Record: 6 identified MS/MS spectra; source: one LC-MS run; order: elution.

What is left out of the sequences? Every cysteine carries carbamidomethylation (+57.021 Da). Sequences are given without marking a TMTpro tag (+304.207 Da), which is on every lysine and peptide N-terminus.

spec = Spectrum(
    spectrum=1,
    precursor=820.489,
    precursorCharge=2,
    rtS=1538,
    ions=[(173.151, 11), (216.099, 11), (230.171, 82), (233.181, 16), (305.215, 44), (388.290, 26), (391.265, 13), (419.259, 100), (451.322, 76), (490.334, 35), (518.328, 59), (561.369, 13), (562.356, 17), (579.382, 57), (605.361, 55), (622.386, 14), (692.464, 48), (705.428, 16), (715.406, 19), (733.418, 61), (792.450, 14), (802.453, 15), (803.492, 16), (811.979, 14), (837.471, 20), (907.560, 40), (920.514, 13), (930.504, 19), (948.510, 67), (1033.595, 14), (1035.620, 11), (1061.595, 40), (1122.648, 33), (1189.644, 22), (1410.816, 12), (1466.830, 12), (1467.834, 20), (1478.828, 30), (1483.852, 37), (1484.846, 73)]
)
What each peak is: 451.322 [y1], 579.382 [y2], 692.464 [y3], 907.560 [y5], 1035.620 [y6], 1122.648 [y7], 419.259 [b1], 518.328 [b2], 605.361 [b3], 733.418 [b4], 948.510 [b6], 1061.595 [b7], 1189.644 [b8], 561.369 [y2-H2O], 562.356 [y2-NH3], 803.492 [y4-NH3], 715.406 [b4-H2O], 930.504 [b6-H2O], 391.265 [a1], 490.334 [a2], 705.428 [a4], 920.514 [a6], 1033.595 [a7], 811.979 [precursor-NH3^2+], 216.099 [internal-SQ], 305.215 [whole tag]
Rank 1: NVSQSQLQK
Match probability: 0.99
Next best: none found

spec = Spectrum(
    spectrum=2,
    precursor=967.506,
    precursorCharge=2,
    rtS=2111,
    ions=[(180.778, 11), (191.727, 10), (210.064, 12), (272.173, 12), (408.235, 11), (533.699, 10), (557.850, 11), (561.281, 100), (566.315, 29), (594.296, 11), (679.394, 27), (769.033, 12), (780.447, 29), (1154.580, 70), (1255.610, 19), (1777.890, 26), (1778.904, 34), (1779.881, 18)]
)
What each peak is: 272.173 [y2], 561.281 [y5], 1154.580 [y12], 1255.610 [y13], 566.315 [b3], 679.394 [b4], 780.447 [b5]
Rank 1: SSSLTPGLGGPDSMAPR
Match probability: 0.90
Next best: none found

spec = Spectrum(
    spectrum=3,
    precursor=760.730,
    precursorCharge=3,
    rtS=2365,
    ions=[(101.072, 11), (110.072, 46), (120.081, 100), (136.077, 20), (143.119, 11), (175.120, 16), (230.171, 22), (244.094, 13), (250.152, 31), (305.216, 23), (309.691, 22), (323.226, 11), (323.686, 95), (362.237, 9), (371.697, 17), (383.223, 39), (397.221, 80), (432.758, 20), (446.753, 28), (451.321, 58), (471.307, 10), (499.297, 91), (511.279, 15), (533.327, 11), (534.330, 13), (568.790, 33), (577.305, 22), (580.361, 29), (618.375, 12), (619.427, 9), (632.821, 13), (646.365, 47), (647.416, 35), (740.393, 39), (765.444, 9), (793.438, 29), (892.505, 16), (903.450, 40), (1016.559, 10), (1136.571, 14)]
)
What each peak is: 451.321 [y1], 580.361 [y2], 740.393 [y3], 903.450 [y4], 362.237 [b1], 499.297 [b2], 250.152 [b2^2+], 646.365 [b3], 323.686 [b3^2+], 793.438 [b4], 397.221 [b4^2+], 892.505 [b5], 446.753 [b5^2+], 511.279 [b6^2+], 1136.571 [b7], 568.790 [b7^2+], 632.821 [b8^2+], 471.307 [a2], 618.375 [a3], 765.444 [a4], 244.094 [internal-DQ], 101.072 [immonium Q], 110.072 [immonium H], 120.081 [immonium F], 136.077 [immonium Y], 305.216 [whole tag]
Rank 1: GHFFVEDQIYCEK
Match probability: 0.99
Next best: none found

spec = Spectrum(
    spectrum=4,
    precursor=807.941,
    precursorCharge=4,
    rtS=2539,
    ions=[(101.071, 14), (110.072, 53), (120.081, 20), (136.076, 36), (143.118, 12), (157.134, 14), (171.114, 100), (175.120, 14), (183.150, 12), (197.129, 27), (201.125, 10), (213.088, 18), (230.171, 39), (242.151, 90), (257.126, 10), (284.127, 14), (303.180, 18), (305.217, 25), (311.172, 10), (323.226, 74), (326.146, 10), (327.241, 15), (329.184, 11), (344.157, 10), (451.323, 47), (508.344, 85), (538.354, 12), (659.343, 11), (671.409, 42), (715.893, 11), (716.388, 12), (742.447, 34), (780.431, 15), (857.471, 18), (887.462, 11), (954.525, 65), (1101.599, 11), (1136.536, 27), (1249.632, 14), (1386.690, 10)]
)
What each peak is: 451.323 [y1], 508.344 [y2], 671.409 [y3], 742.447 [y4], 857.471 [y5], 954.525 [y6], 1101.599 [y7], 242.151 [internal-GAL], 257.126 [internal-GAQ], 284.127 [internal-PDA], 329.184 [internal-GALS], 101.071 [immonium Q], 110.072 [immonium H], 120.081 [immonium F], 136.076 [immonium Y], 305.217 [whole tag]
Rank 1: LGALSGAGALGLASYGAHGAQFPDAYGK
Match probability: 0.90
Next best: none found

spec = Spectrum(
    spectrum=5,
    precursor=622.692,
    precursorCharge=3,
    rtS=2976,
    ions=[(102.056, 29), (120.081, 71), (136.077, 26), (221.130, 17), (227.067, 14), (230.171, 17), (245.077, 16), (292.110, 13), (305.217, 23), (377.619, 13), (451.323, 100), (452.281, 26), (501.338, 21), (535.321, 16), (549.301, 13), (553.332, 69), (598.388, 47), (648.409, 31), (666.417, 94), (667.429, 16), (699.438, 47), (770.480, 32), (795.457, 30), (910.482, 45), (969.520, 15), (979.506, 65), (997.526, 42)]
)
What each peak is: 451.323 [y1], 598.388 [y2], 699.438 [y3], 770.480 [y4], 452.281 [b1], 553.332 [b2], 666.417 [b3], 795.457 [b4], 910.482 [b5], 997.526 [b6], 535.321 [b2-H2O], 648.409 [b3-H2O], 979.506 [b6-H2O], 969.520 [a6], 227.067 [internal-ED-H2O], 245.077 [internal-ED], 102.056 [immonium E], 120.081 [immonium F], 305.217 [whole tag]
Rank 1: FTIEDSVATFK
Match probability: 0.99
Next best: none found

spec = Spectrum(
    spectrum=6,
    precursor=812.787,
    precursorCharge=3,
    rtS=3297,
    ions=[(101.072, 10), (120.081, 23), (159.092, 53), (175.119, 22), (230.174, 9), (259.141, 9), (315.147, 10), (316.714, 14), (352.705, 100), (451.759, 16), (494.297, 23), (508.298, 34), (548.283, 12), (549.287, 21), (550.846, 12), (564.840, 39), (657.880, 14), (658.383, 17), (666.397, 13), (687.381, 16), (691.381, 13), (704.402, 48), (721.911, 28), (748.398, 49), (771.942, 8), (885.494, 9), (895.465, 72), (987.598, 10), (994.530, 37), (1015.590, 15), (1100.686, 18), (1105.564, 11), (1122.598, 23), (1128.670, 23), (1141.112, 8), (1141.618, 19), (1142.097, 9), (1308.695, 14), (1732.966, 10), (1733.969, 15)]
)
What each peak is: 175.119 [y1], 691.381 [y7], 748.398 [y8], 895.465 [y9], 994.530 [y10], 1122.598 [y11], 704.402 [b3], 352.705 [b3^2+], 451.759 [b5^2+], 1015.590 [b6], 508.298 [b6^2+], 1128.670 [b7], 564.840 [b7^2+], 657.880 [b8^2+], 721.911 [b9^2+], 259.141 [y2-NH3], 1105.564 [y11-NH3], 687.381 [b3-NH3], 987.598 [a6], 1100.686 [a7], 315.147 [internal-WQ], 101.072 [immonium Q], 120.081 [immonium F], 159.092 [immonium W], 658.383 [b8^2+ isotope]
Rank 1: RQDPTLLWQVFGSATGVTR
Match probability: 0.99
Next best: none found

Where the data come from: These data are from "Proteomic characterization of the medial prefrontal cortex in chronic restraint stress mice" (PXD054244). Species of origin: Mus musculus. Chronic restraint stress was used to model depression in mice, and proteins of the medial prefrontal cortex were compared between stressed and control mice by TMT-labelled quantitative proteomics. Differential proteins were analysed for functional enrichment, pointing to synaptic function, autophagy and Wnt2b/beta-catenin signalling. Recorded for this sample: material: medial prefrontal cortex. Digest: trypsin. Data were collected on Orbitrap Fusion Lumos.